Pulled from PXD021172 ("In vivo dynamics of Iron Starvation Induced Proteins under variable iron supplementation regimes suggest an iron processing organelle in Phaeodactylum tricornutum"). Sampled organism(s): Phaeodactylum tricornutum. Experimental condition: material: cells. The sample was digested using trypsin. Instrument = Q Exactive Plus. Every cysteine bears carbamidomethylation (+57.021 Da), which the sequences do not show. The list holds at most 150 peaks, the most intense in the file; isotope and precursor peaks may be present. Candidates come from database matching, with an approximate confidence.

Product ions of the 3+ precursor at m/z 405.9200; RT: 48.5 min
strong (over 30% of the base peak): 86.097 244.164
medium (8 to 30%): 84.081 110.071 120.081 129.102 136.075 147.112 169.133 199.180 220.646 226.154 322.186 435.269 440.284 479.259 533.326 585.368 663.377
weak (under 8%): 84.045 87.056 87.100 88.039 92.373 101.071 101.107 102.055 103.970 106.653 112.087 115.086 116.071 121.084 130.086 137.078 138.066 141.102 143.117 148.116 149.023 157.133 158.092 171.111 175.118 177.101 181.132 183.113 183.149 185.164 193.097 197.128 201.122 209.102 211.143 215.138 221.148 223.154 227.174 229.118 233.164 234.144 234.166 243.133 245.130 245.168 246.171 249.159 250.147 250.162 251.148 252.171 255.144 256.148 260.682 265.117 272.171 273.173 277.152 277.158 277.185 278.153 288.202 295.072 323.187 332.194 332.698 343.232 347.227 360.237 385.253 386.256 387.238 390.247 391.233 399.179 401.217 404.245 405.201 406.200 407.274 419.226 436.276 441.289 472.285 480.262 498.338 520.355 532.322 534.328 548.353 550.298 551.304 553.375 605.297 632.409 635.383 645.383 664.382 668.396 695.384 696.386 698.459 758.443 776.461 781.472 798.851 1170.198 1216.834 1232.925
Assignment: LAHILDLPVPK (confidence 99%)
PTMs: none | Precursor mass error: -0.4 ppm | Share of listed intensity explained: 69% | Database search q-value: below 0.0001 | Protein match: COP9 signalosome complex subunit 4 (CSN4, B7G2M1) | Measured neutral mass: 1214.738 Da
What each peak is:
- 84.081: Imm-K-NH3
- 86.097: Imm-L/I
- 87.100: Imm-L/I 13C
- 88.039: Imm-D
- 101.107: Imm-K
- 110.071: Imm-H
- 129.102: y1-H2O+
- 130.086: y1-NH3+
- 147.112: y1+
- 148.116: y1+ 13C
- 157.133: a2+
- 169.133: PV-CO internal
- 183.149: LP-CO internal
- 197.128: PV internal
- 199.180: IL-CO internal
- 201.122: LD-CO internal
- 209.102: AH internal
- 211.143: LP internal
- 220.646: y4++
- 221.148: y4++ 13C
- 223.154: HI-CO internal
- 226.154: y2-H2O+
- 227.174: IL internal
- 229.118: LD internal
- 244.164: y2+
- 245.168: y2+ 13C
- 246.171: y2+ 13C2
- 251.148: HI internal
- 277.185: y5++
- 322.186: b3+
- 323.187: b3+ 13C
- 332.194: b6++
- 332.698: b6++ 13C
- 343.232: y3+
- 407.274: a4+
- 435.269: b4+
- 436.276: b4+ 13C
- 440.284: y4+
- 441.289: y4+ 13C
- 479.259: HILD internal
- 480.262: HILD internal 13C
- 520.355: a5+
- 548.353: b5+
- 635.383: a6+
- 663.377: b6+
- 664.382: b6+ 13C
- 668.396: y6+
- 776.461: b7+
- 781.472: y7+